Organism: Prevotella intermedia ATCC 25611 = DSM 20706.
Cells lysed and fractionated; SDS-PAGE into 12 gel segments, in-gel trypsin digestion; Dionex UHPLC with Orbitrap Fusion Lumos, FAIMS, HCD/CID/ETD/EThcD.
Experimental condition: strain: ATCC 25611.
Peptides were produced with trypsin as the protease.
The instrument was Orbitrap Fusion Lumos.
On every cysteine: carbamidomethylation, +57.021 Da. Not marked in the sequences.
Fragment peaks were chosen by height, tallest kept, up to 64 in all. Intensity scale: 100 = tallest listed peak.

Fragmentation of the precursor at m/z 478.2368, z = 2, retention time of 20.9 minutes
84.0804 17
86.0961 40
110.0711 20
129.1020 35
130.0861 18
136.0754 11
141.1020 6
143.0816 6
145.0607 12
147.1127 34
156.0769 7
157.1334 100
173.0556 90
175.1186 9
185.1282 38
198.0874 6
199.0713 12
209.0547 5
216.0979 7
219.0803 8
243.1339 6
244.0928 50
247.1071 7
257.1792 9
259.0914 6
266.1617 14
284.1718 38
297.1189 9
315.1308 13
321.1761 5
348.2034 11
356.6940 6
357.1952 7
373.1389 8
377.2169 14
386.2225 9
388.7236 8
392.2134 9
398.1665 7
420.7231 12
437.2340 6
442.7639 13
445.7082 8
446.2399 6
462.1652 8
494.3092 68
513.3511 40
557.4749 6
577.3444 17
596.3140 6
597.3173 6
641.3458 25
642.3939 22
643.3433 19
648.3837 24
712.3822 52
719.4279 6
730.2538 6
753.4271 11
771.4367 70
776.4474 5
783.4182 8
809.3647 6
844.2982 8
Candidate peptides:
- DGAAM[+15.9949]PIHK	99%
Elemental formula: C40H66N12O13S
Mass error: -0.3 ppm
Share of listed intensity explained: 58%
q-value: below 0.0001
Marked peaks: 84.0804 (imm(K-NH3)), 86.0961 (imm(L/I)), 110.0711 (imm(H)), 129.1020 (y1-H2O), 130.0861 (y1-NH3), 143.0816 (internal AA), 145.0607 (a2), 147.1127 (y1), 173.0556 (b2), 216.0979 (a3), 219.0803 (internal AM[+15.9949]), 244.0928 (b3), 266.1617 (y2-H2O), 284.1718 (y2), 297.1189 (b4-H2O), 315.1308 (b4), 321.1761 (y5++), 348.2034 (internal PIH), 356.6940 (y6++), 388.7236 (y8-CH4SO++), 392.2134 (y7++), 398.1665 (b5-CH4SO), 420.7231 (y8++), 446.2399 (precursor-CH4SO++), 462.1652 (b5), 494.3092 (y4), 577.3444 (y5-CH4SO), 641.3458 (y5), 648.3837 (y6-CH4SO), 712.3822 (y6), 783.4182 (y7), 809.3647 (b8)